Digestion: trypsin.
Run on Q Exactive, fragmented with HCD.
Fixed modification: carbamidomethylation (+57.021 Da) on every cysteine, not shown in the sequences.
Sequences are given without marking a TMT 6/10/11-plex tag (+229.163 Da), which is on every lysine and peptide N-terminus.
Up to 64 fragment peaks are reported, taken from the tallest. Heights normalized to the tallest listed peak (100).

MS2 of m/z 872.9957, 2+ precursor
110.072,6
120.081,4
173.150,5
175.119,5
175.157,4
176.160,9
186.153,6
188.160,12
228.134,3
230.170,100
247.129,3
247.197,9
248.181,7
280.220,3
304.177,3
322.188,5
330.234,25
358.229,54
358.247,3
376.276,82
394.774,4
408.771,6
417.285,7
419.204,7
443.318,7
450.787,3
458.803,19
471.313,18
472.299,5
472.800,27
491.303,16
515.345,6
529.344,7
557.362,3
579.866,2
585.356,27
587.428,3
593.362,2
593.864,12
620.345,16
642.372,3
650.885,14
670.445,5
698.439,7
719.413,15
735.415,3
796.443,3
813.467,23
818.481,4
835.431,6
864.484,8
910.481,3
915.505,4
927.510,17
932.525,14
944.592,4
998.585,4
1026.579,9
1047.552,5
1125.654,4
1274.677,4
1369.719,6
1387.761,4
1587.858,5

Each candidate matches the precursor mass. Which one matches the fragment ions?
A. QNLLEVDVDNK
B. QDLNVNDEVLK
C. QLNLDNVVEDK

Final answer: C, QLNLDNVVEDK.

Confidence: 0.99
Marked peaks: 228.134 [int. LN] | 230.170 [tag ion] | 330.234 [a1] | 358.229 [b1] | 376.276 [y1] | 443.318 [a2] | 471.313 [b2] | 491.303 [y2] | 557.362 [a3] | 585.356 [b3] | 620.345 [y3] | 670.445 [a4] | 698.439 [b4] | 719.413 [y4] | 796.443 [b5-NH3] | 813.467 [b5] | 818.481 [y5] | 864.484 [prec-NH3++] | 910.481 [b6-NH3] | 915.505 [y6-NH3] | 927.510 [b6] | 932.525 [y6] | 998.585 [a7] | 1026.579 [b7] | 1047.552 [y7] | 1125.654 [b8] | 1274.677 [y9] | 1369.719 [b10] | 1387.761 [y10]